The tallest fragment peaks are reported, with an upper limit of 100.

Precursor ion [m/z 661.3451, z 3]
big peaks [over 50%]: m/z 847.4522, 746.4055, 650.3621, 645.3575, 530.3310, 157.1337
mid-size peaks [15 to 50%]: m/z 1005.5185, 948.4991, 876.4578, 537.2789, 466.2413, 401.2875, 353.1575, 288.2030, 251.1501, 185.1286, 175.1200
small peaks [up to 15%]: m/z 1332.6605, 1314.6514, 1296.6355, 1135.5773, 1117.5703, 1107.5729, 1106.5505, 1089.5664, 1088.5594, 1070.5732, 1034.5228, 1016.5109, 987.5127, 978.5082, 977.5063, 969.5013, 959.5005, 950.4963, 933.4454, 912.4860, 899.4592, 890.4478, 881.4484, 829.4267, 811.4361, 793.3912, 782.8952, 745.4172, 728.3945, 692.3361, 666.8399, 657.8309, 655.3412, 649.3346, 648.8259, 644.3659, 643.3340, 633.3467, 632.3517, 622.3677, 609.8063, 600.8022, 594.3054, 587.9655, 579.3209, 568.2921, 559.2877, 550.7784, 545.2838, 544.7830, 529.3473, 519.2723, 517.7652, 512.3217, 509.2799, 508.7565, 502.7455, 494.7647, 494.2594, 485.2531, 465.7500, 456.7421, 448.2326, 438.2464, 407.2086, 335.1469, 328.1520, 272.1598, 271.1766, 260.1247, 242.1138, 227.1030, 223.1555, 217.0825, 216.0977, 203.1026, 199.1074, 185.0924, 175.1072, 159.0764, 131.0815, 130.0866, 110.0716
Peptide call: ALSQHLPETGTTTDQ[+0.9840]LLR, very strong
Modified residues: deamidation on Q15; Formula: C84H140N24O31; Precursor mass error: +0.9 ppm; From protein: KN motif and ankyrin repeat domain-containing protein 4 (KANK4, Q5T7N3); Residues: 757-774; Observed mass: 1981.013 Da; Stretches of unproven order: A1-L2, Q4-H5, P7-E8
Matched peaks:
ion	m/z
immonium H	110.0716
TG-CO internal	131.0815
a2	157.1337
TG internal	159.0764
TT-CO internal	175.1072
y1	175.1200
TT-H2O internal	185.0924
b2	185.1286
PE-CO internal	199.1074
TT internal	203.1026
SQ internal	216.0977
TD internal	217.0825
HL-CO internal	223.1555
PE internal	227.1030
TGT-H2O internal	242.1138
HL internal	251.1501
TGT internal	260.1247
y2-NH3	271.1766
b3	272.1598
y2	288.2030
PET internal	328.1520
SQH-H2O internal	335.1469
SQH internal	353.1575
y3	401.2875
y8-H2O²⁺	465.7500
y8-NH3²⁺	466.2413
y9-H2O²⁺	494.2594
y9-H2O²⁺+i	494.7647
b10-H2O²⁺	508.7565
a5	509.2799
y4-H2O	512.3217
b10²⁺	517.7652
b5-H2O	519.2723
y4	530.3310
b5	537.2789
y10-H2O²⁺	544.7830
y10-H2O²⁺+i	545.2838
b11-H2O²⁺	559.2877
b11²⁺	568.2921
b12-H2O²⁺	609.8063
a6	622.3677
b6-H2O	632.3517
y5	645.3575
b6	650.3621
precursor-H2O³⁺	655.3412
y12-H2O²⁺	657.8309
y12²⁺	666.8399
y6-H2O	728.3945
y6	746.4055
y14-H2O²⁺	782.8952
y7	847.4522
b8	876.4578
y16-H2O²⁺	890.4478
y16²⁺	899.4592
y8	948.4991
b9-H2O	959.5005
b9	977.5063
b9+i	978.5082
y9-H2O	987.5127
y9	1005.5185
b10-H2O	1016.5109
b10	1034.5228
y10-H2O	1088.5594
y10-H2O+i	1089.5664
a11	1107.5729
b11-H2O	1117.5703
b11	1135.5773
y12-H2O	1314.6514
y12	1332.6605

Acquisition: Organism: Homo sapiens. Digestion was done with trypsin. Method used for fragmentation: HCD.